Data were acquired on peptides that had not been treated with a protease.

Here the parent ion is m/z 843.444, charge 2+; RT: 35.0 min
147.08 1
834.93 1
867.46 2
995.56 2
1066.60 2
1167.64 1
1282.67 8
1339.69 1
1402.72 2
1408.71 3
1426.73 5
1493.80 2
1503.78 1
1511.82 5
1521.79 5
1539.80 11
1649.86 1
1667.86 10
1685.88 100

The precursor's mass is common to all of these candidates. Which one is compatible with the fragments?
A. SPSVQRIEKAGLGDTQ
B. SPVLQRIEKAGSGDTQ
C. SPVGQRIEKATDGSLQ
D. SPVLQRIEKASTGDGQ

SPVGQRIEKATDGSLQ, candidate C. Looking at matched b and y ions, we get 2 for A, 3 for B, 10 for C and 3 for D.

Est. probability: 0.99
What each peak is: 147.08 is y1 +Q, 1402.72 is y13, 867.46 is b8, 995.56 is b9 +K, 1066.60 is b10 +A, 1167.64 is b11 +T, 1282.67 is b12 +D, 1339.69 is b13 +G, 1426.73 is b14 +S, 1539.80 is b15 +L, 1408.71 is b14-H2O, 1521.79 is b15-H2O, 1511.82 is a15, 834.93 is precursor-NH3++, 1685.88 is precursor